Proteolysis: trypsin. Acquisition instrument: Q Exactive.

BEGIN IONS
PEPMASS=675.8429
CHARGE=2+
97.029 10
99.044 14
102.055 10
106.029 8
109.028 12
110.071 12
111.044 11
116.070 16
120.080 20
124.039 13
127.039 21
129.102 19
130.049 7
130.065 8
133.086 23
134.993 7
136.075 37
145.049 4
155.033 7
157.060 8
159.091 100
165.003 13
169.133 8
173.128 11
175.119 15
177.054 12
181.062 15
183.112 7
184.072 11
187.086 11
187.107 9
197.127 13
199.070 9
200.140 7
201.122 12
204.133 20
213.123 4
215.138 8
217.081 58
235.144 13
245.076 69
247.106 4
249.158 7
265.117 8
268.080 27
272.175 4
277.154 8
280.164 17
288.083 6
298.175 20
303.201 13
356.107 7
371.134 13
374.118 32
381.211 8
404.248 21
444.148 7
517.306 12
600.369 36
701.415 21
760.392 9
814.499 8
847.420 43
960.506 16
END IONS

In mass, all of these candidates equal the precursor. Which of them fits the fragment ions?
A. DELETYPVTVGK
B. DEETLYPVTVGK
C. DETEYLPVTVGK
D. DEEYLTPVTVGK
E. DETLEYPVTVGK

The answer is DEEYLTPVTVGK, option D. Matching the b and y ions to the spectrum gives 5 for A, 6 for B, 5 for C, 8 for D and 5 for E.

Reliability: 99%
Fragment ions: 102.055: imm E | 129.102: y(1)-H2O | 136.075: imm Y | 187.107: y(2)-NH3 | 204.133: y(2) | 217.081: a(2) | 245.076: b(2) | 280.164: internal-TPV-H2O | 298.175: internal-TPV | 303.201: y(3) | 356.107: b(3)-H2O | 374.118: b(3) | 404.248: y(4) | 600.369: y(6) | 701.415: y(7) | 814.499: y(8)